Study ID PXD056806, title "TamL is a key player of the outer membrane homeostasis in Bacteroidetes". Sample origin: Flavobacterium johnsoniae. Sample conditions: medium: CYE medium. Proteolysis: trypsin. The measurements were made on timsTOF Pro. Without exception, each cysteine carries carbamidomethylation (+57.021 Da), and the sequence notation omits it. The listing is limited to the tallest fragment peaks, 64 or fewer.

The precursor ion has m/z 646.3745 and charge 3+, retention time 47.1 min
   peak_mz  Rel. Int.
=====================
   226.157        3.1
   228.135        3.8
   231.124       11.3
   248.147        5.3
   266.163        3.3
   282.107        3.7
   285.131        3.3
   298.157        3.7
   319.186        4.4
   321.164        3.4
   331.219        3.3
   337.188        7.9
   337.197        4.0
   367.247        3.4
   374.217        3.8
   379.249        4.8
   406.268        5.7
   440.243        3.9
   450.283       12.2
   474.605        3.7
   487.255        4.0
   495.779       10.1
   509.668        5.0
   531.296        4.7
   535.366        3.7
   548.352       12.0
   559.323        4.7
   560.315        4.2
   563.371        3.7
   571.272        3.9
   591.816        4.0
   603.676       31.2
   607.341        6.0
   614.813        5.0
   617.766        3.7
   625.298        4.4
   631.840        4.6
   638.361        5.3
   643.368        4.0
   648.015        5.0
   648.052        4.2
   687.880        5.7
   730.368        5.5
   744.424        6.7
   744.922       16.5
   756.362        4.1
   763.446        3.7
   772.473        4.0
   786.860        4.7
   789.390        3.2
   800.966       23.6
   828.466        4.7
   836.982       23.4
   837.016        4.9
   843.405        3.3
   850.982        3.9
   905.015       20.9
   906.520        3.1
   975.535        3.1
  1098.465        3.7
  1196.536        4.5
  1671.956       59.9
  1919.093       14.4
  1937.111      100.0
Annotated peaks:
  331.219 y2
  495.779 y8^2+
  531.296 y9^2+
  687.880 y12^2+
  744.424 y13^2+
  800.966 y14^2+
  1671.956 y15
  905.015 y16^2+
  603.676 y16^3+
  266.163 b2
  337.197 b3
  450.283 b4
  563.371 b5
  248.147 b2-18
  319.186 b3-18
  1937.111 p
  367.247 internal PIR
First choice: KHALLLAEAGYTQPIRR, confident
Modified residues: none | Error: +0.5 ppm | Cleavages seen: 8 of 16 | Protein's organism: Flavobacterium johnsoniae | Measured neutral mass: 1936.102 Da